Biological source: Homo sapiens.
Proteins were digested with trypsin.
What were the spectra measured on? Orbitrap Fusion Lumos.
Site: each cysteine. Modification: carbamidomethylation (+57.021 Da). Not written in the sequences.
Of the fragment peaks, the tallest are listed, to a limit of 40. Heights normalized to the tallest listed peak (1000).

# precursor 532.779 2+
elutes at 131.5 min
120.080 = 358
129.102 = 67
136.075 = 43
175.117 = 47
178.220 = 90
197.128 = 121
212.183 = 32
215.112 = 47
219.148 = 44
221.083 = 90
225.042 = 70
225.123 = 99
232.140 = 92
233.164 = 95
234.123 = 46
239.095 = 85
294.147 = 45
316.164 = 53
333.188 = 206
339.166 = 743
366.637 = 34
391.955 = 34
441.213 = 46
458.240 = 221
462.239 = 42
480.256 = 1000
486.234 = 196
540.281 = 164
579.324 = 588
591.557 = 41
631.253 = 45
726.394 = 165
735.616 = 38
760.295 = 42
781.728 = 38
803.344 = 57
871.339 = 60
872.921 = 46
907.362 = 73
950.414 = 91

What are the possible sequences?
[Gln->pyro-Glu]-QLNFVFTGR
Assignment confidence: firm, 99%

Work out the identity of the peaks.
mz,ion
175.117,y1
232.140,y2
333.188,y3
480.256,y4
579.324,y5
726.394,y6
225.123,b2
339.166,b3
486.234,b4
215.112,y2-NH3
316.164,y3-NH3
197.128,a2
458.240,a4
120.080,F immonium